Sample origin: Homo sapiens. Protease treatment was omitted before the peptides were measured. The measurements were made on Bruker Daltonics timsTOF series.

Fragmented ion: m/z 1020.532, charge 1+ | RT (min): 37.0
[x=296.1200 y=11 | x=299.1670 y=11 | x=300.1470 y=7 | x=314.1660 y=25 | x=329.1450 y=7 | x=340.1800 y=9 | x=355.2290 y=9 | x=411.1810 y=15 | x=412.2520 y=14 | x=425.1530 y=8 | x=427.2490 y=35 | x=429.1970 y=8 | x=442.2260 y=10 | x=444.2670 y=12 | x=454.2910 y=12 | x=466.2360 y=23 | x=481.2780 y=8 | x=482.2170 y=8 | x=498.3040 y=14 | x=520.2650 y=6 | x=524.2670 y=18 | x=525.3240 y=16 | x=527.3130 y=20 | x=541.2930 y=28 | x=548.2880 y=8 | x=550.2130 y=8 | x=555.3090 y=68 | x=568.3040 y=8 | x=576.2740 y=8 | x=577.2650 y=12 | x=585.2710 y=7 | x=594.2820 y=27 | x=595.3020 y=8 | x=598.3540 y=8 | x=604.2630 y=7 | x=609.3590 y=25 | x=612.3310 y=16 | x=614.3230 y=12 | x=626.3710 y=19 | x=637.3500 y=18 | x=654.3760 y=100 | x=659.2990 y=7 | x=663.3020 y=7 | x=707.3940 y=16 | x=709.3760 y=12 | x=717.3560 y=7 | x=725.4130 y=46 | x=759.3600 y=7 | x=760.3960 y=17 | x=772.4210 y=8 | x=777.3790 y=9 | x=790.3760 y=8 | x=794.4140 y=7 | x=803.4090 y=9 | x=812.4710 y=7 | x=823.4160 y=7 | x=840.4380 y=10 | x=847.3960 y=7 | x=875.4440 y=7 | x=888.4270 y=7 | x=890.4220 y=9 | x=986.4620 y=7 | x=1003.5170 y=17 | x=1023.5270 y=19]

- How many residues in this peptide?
  It contains 9 residues.

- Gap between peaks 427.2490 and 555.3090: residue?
  The step is 128.0600; glutamine (Q) has residue mass 128.0586 and matches it.

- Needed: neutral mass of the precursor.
  First m/z − 1.00728, then × 1: 1019.525 Da.

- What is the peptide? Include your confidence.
  AELLQVANY
Confidence in the match: 99%

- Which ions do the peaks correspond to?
  296.1200: y2, 466.2360: y4, 594.2820: y5, 314.1660: b3, 427.2490: b4, 555.3090: b5, 654.3760: b6, 725.4130: b7, 577.2650: y5-NH3, 803.4090: y7-NH3, 637.3500: b6-NH3, 707.3940: b7-H2O, 527.3130: a5, 1003.5170: precursor-NH3, 299.1670: int(QVA), 355.2290: int(LLQ), 412.2520: int(LQVA), 454.2910: int(LLQV)

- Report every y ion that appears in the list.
  y2, y4 and y5.